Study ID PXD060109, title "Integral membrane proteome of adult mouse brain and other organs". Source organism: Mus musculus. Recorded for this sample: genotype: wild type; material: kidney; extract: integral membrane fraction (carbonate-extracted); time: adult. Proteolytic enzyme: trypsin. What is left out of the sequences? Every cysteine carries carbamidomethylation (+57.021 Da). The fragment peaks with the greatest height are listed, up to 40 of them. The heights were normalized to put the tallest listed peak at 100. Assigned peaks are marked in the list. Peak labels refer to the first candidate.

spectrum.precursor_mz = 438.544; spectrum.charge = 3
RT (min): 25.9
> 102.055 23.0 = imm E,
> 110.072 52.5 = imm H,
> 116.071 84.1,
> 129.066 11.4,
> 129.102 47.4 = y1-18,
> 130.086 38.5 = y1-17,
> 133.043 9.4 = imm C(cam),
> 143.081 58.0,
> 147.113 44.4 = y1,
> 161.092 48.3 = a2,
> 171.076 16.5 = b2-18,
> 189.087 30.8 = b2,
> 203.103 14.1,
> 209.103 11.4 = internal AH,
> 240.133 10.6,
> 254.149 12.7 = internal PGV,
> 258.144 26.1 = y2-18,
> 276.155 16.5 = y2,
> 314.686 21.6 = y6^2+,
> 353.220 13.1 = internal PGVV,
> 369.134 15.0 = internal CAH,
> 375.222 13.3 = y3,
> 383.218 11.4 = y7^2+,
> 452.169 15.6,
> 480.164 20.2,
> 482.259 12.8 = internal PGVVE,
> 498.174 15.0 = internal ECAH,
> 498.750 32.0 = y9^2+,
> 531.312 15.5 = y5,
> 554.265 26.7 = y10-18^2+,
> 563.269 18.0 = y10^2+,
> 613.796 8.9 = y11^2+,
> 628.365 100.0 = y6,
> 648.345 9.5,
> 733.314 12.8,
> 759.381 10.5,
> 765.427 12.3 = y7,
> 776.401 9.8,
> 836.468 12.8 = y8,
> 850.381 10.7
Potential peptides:
  STECAHPGVVEK, probability 0.99
Mods: only the fixed ones; Theoretical neutral mass: 1312.6082 Da; Matched intensity: 73%; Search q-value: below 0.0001; From protein: Sodium- and chloride-dependent transporter XTRP3B (Slc6a20b, O88575); Species: Mus musculus; Measured neutral mass: 1312.610 Da; Order not fixed by the main ion series: G8-V9